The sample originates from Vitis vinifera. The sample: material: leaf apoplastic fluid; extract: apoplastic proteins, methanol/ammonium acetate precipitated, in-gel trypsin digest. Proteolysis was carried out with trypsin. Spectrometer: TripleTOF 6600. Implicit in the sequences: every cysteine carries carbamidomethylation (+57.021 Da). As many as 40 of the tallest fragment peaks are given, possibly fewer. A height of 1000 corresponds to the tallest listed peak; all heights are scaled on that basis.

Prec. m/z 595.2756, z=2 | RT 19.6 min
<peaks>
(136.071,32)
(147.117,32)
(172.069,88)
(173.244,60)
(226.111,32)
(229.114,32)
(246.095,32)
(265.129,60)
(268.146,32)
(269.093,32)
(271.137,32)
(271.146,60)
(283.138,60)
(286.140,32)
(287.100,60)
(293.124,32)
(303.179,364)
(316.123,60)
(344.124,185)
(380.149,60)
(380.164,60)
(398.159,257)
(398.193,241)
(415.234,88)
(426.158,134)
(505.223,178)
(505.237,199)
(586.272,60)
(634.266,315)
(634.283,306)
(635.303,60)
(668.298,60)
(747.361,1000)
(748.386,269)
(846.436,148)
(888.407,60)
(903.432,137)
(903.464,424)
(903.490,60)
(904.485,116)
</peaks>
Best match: DGNGVLESDQR
Confidence: very strong, 99%
Precursor error: -0.4 ppm
Share of listed intensity explained: 57%
Measured neutral mass: 1188.537 Da
Residues the ladder does not order: D1-N3, S8-D9, Q10-R11
Peak labels:
ion	m/z
internal-GN	172.07
b3-H2O	269.09
internal-NGV	271.14
b3	287.10
y2	303.18
a4	316.12
b4	344.12
b5-NH3	426.16
y4	505.24
precursor-H2O++	586.27
y5	634.28
b7-NH3	668.30
y6	747.36
y7	846.44
y8	903.46